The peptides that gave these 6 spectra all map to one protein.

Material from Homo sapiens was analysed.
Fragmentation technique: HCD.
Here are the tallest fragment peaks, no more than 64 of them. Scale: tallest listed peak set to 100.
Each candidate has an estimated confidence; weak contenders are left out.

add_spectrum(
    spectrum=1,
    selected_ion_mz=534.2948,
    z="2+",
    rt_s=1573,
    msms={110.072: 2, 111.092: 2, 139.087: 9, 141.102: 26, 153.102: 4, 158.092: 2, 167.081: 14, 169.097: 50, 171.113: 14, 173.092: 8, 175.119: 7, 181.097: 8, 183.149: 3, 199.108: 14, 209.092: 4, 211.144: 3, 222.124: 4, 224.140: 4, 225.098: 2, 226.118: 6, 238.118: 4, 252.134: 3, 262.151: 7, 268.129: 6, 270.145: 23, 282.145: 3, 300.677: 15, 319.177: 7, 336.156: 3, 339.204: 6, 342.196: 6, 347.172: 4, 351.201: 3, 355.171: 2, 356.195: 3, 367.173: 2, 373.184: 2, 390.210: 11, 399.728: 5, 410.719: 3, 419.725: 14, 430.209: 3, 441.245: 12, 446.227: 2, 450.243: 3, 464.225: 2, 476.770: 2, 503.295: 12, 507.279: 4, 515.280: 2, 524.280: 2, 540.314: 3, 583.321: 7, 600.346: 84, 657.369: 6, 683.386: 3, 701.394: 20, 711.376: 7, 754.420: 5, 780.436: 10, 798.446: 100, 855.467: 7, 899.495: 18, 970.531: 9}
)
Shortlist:
1. PATPTPLQSR: 0.99
Matched peaks: y7 798.446; y5 600.346; b2 169.097; a2 141.102; b3 270.145; y6 701.394; y8 899.495; y5(2+) 300.677; internal-TP 199.108; internal-TP-28 171.113; y8-18(2+) 441.245; y4 503.295; y3 390.210; y7-18 780.436; y9 970.531; internal-AT 173.092; internal-TP-18 181.097; y1 175.119; y5-17 583.321; y2 262.151; internal-PLQ 339.204; y6-18(2+) 342.196; y7(2+) 399.728; y6(2+) 351.201; b3-18 252.134; internal-PL-28 183.149; internal-PL 211.144; y6-18 683.386; y3-17 373.184; y1-17 158.092

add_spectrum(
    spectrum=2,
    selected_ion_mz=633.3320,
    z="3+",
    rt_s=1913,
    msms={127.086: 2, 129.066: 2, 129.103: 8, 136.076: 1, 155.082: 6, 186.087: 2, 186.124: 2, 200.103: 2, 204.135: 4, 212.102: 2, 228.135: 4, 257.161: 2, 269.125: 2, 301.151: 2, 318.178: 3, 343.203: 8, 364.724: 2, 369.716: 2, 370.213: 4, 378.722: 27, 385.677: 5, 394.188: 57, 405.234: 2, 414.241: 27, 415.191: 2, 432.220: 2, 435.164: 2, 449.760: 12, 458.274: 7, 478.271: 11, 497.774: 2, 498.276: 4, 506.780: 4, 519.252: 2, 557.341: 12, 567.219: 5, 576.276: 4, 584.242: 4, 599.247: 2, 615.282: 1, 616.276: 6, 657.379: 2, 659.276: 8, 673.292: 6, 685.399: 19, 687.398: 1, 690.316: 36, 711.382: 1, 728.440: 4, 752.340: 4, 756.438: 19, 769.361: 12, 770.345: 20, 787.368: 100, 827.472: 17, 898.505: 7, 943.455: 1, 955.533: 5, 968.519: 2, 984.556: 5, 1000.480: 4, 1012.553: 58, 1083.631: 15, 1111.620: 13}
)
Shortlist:
1. RTSIVQAAAGGVPGGGSNNGK: 0.99
Matched peaks: y9 787.368; b11 1012.553; y9(2+) 394.188; y8 690.316; b8(2+) 414.241; b7(2+) 378.722; y9-17 770.345; b6 685.399; b7 756.438; b8 827.472; a12 1083.631; b12 1111.620; b5 557.341; y9-18 769.361; b9(2+) 449.760; b10(2+) 478.271; y1-18 129.103; b6(2+) 343.203; b4 458.274; b9 898.505; internal-PG 155.082; y8-17 673.292; y9-17(2+) 385.677; a11 984.556; b10 955.533; y2 204.135; b11(2+) 506.780; internal-VQ 228.135; a7 728.440; y6 576.276; y12 1000.480; y3 318.178; y2-18 186.124; internal-AG 129.066; y4-17 415.191; y4 432.220; internal-QA 200.103; internal-AGG 186.087; b11-18(2+) 497.774; internal-PGG 212.102; y3-17 301.151; y5 519.252; b7-18(2+) 369.716; internal-PGGG 269.125; internal-PG-28 127.086; b8-18(2+) 405.234; y11 943.455; y7-18 615.282

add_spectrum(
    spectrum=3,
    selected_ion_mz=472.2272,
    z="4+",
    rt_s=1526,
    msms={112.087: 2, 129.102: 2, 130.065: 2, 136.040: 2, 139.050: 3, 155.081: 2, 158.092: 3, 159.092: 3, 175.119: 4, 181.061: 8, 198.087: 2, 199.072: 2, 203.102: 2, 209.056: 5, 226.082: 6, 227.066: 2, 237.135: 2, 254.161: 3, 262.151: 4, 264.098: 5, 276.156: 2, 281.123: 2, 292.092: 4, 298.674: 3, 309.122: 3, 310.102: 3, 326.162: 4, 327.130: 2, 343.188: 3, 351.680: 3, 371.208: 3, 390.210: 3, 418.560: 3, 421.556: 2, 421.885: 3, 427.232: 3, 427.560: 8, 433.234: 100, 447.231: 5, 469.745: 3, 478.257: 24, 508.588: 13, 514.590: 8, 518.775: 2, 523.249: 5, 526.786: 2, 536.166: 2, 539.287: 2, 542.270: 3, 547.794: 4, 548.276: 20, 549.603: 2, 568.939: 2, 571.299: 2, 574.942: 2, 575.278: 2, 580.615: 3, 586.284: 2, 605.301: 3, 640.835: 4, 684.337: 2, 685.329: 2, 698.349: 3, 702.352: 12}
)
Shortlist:
1. ENTEDWRPRPGTGQSR: 0.99
Matched peaks: y11(3+) 433.234; y9(2+) 478.257; y5 548.276; y7 702.352; y13(3+) 514.590; b2-18 226.082; y4 447.231; y2 262.151; y10-17(2+) 547.794; y1 175.119; y11-17(2+) 640.835; immonium W 159.092; y10(3+) 371.208; internal-RP 254.161; y1-17 158.092; y7(2+) 351.680; y12-17(2+) 698.349; y3 390.210; y9-17(2+) 469.745; internal-WR 343.188; y6 605.301; b3-18 327.130; y15(3+) 586.284; b2-17 227.066; y7-18 684.337; immonium R-17 112.087; internal-PG 155.081; y7-17 685.329

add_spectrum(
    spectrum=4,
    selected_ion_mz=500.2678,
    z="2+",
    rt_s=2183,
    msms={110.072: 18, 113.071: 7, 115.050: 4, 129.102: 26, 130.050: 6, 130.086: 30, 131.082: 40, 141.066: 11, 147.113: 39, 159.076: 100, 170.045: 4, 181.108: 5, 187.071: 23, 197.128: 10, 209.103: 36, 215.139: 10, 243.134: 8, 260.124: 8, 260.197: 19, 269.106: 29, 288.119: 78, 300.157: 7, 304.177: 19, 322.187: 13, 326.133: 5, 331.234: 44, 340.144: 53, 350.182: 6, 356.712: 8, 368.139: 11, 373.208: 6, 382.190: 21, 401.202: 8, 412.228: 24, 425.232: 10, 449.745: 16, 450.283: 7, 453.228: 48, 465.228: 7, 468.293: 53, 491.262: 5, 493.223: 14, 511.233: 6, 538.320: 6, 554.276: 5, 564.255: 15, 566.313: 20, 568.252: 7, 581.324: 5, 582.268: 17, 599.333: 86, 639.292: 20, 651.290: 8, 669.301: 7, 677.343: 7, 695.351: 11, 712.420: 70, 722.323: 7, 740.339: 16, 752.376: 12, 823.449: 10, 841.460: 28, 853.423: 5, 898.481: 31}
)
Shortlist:
1. TGEIMHALK: 0.99
Matched peaks: b2 159.076; y5 599.333; b3 288.119; y6 712.420; y4 468.293; internal-MHA 340.144; internal-IMHA 453.228; y3 331.234; a2 131.082; y1 147.113; internal-HA 209.103; y8 898.481; y1-17 130.086; internal-MH 269.106; y7 841.460; y1-18 129.102; y7-18(2+) 412.228; internal-GE 187.071; internal-IMH 382.190; y2 260.197; immonium H 110.072; b7 740.339; y8(2+) 449.745; internal-HAL 322.187; b2-18 141.066; internal-EI-28 215.139; y7-18 823.449; a3 260.124; y6(2+) 356.712; b4 401.202; internal-EI 243.134; b6-18 651.290; y4-18 450.283; internal-GEI 300.157; b6 669.301; b7-18 722.323; internal-EIMH 511.233; a4 373.208; internal-HA-28 181.108; b8 853.423; p-18(2+) 491.262

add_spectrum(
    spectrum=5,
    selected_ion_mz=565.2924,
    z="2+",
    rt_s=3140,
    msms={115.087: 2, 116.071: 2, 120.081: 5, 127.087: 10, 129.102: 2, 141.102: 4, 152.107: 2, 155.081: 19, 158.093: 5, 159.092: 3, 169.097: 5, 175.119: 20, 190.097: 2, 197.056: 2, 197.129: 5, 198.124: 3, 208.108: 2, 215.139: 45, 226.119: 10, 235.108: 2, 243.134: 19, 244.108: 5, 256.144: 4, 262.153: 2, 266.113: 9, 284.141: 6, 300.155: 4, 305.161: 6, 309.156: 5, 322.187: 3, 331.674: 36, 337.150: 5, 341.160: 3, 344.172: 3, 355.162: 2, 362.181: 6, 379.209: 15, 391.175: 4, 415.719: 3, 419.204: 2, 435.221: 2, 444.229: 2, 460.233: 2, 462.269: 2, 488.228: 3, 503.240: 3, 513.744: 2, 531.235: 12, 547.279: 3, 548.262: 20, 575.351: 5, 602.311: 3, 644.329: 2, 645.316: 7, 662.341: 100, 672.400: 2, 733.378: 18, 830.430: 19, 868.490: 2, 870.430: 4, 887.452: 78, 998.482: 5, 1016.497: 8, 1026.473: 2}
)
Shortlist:
1. LEGPAPWGFR: 0.99
Matched peaks: y5 662.341; y8 887.452; a2 215.139; y5(2+) 331.674; y1 175.119; y4-17 548.262; internal-GP 155.081; y7 830.430; b2 243.134; y6 733.378; y3 379.209; internal-GP-28 127.087; internal-GPA 226.119; y9 1016.497; y5-17 645.316; internal-PW 284.141; y2-17 305.161; y3-17 362.181; internal-WG 244.108; internal-PA 169.097; immonium F 120.081; y9-18 998.482; y1-17 158.093; internal-PA-28 141.102; y8-17 870.430; internal-PW-28 256.144; b3 300.155; internal-WGF 391.175; y4-18 547.279; y2 322.187; internal-PWG 341.160; internal-PWGF 488.228; immonium W 159.092; y7(2+) 415.719; internal-EGPA 355.162; y8(2+) 444.229

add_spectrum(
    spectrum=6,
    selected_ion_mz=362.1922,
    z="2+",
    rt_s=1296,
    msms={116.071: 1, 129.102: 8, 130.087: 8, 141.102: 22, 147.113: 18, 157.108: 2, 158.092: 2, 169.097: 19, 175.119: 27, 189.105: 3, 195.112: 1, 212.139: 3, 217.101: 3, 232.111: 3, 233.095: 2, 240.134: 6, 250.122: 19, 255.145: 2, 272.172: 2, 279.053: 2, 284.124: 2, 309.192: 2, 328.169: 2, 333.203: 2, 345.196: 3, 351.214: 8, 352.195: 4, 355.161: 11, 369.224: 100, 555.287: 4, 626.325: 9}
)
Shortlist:
1. PAADPPR: 0.99
Matched peaks: y3 369.224; y1 175.119; a2 141.102; b2 169.097; b4 355.161; y6 626.325; y3-18 351.214; b3 240.134; y5 555.287; y3-17 352.195; a3 212.139; y2 272.172; y2-17 255.145; y1-17 158.092; internal-ADP 284.124; y1-18 157.108; internal-PP 195.112

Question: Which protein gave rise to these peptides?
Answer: PDZ and LIM domain protein 7 (PDLIM7, Q9NR12).

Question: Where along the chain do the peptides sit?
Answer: LEGPAPWGFR (8-17), PAADPPR (97-103), ENTEDWRPRPGTGQSR (150-165), PATPTPLQSR (249-258), RTSIVQAAAGGVPGGGSNNGK (258-278), TGEIMHALK (349-357).

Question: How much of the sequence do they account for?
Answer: 72 out of 457 residues (16%).